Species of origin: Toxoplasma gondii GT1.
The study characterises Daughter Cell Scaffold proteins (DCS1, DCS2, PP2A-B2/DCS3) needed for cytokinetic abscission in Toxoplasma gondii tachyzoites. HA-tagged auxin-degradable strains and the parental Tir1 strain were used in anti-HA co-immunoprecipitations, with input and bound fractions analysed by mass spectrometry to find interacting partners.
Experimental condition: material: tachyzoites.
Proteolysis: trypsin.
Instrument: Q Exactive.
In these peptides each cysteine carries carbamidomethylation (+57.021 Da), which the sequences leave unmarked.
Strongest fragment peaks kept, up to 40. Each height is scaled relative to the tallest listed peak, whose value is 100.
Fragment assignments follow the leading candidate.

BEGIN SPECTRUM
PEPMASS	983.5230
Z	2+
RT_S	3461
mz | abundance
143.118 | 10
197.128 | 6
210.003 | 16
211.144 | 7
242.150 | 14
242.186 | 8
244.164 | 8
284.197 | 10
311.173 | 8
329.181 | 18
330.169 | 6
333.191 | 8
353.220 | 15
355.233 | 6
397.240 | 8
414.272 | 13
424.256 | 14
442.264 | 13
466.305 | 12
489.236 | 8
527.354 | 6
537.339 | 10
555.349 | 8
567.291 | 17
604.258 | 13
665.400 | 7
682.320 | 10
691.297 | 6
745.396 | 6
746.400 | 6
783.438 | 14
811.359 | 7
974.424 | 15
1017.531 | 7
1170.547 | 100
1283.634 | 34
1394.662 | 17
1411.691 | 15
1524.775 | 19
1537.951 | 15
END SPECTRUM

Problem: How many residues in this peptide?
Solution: 17 residues long.

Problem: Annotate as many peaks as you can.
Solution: int(PV) (197.13); int(LP) (211.14); int(LQ) (242.15); a3 (244.16); int(LGL) (284.20); b4-H2O (311.17); b4 (329.18); y2 (333.19); int(LLQ) (355.23); a5 (414.27); b5-H2O (424.26); b5 (442.26); int(PVYE) (489.24); a6 (527.35); b6-H2O (537.34); b6 (555.35); y4 (567.29); int(PVYED) (604.26); b7-H2O (665.40); y5 (682.32); int(PVYEDS) (691.30); y6 (811.36); y7 (974.42); y9 (1170.55); y10 (1283.63); y11-NH3 (1394.66); y11 (1411.69); y12 (1524.78)

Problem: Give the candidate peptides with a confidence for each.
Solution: ASLGLLQLPVYEDSFWK
P(correct): 99%
Alternatives: none

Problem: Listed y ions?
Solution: y2, y4, y5, y6, y7, y9, y10, y11 and y12.

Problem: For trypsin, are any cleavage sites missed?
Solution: Count: 0.

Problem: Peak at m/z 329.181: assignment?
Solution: The peak at m/z 329.181 belongs to b4, i.e. the first 4 residues (ASLG), charge 1+.

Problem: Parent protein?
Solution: Putative autophagy-related protein 7 atg7 (TGGT1_229690, S7V2J5), residues 297 to 313.